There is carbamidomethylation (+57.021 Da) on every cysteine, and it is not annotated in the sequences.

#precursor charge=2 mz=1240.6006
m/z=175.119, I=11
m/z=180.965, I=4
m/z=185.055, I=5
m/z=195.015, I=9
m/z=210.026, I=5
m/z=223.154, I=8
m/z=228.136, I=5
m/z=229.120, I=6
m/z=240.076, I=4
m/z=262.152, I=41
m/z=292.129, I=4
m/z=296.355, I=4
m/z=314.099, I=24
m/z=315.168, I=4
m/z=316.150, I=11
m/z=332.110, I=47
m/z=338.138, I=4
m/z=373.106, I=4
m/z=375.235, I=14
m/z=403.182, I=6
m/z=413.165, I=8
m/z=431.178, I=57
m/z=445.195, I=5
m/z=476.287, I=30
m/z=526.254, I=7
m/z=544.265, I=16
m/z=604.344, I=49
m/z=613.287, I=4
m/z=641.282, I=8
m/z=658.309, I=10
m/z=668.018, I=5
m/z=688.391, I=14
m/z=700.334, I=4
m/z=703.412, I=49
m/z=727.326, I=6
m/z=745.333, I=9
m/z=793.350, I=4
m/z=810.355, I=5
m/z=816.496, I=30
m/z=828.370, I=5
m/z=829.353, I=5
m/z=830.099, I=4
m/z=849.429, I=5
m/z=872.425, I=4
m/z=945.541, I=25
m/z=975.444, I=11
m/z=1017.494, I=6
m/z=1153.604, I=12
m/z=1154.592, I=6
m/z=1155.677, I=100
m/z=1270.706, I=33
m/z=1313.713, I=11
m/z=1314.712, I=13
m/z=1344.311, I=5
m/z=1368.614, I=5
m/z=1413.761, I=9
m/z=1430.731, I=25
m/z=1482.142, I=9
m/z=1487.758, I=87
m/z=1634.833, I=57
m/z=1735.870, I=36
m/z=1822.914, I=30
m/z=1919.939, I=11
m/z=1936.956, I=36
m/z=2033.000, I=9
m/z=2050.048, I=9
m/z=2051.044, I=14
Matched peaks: 175.119 -> y1; 262.152 -> y2; 375.235 -> y3; 476.287 -> y4; 604.344 -> y5; 703.412 -> y6; 816.496 -> y7; 945.541 -> y8; 1155.677 -> y10; 1270.706 -> y11; 1430.731 -> y12; 1487.758 -> y13; 1634.833 -> y14; 1735.870 -> y15; 1822.914 -> y16; 1936.956 -> y17; 2050.048 -> y18; 332.110 -> b3; 431.178 -> b4; 544.265 -> b5; 658.309 -> b6; 745.333 -> b7; 1919.939 -> y17-17; 2033.000 -> y18-17; 185.055 -> b2-18; 314.099 -> b3-18; 413.165 -> b4-18; 526.254 -> b5-18; 641.282 -> b6-17; 727.326 -> b7-18; 828.370 -> b8-18; 829.353 -> b8-17; 975.444 -> b9-18; 403.182 -> a4; 228.136 -> internal-LN; 229.120 -> internal-EV; 315.168 -> internal-LNS; 316.150 -> internal-SEV; 2051.044 -> y18 M+1
Possible identities:
1. DSEVLNSTFGCDPLEIVQTISR [99%]
Modifications: only the fixed ones; Formula: C105H170N28O39S; Monoisotopic mass: 2479.1901 Da; Precursor error: -1.4 ppm; Bond coverage: 18 of 21; Precursor neutral mass: 2479.187 Da; Stretches of unproven order: D1-E3, P13-L14

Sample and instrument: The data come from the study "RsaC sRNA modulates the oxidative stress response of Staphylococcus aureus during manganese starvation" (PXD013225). Organism of origin: Staphylococcus aureus. Recorded for this sample: material: cytoplasmic proteins; method: label-free nanoLC-MS/MS. Proteins were digested with trypsin.